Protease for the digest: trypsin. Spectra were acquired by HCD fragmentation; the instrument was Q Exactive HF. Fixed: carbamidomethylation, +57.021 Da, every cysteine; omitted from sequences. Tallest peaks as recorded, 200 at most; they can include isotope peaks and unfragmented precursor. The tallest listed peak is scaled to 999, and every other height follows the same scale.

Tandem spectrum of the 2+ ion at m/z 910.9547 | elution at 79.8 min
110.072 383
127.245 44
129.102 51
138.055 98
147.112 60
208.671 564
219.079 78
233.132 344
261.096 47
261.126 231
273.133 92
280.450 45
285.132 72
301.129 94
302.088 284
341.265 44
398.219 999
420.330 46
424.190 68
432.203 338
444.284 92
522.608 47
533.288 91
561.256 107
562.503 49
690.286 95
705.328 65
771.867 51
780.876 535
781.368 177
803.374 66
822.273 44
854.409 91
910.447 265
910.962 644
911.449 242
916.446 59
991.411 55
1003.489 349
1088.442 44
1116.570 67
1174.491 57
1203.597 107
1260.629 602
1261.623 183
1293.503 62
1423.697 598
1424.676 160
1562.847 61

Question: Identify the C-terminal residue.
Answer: R = arginine.

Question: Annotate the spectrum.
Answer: y3 at 432.203; y4 at 561.256; y5 at 690.286; y6 at 803.374; y7 at 916.446; y8 at 1003.489; y9 at 1116.570; y10 at 1203.597; y11 at 1260.629; y12 at 1423.697; y13²⁺ at 780.876; y14²⁺ at 854.409; b3 at 398.219; b6 at 705.328; y13-H2O²⁺ at 771.867; HY-CO internal at 273.133; FH internal at 285.132; HY internal at 301.129; immonium H at 110.072; y11 iso1 at 1261.623

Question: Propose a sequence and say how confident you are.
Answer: IFHYGSISLIEEPCR
Posterior probability: 99%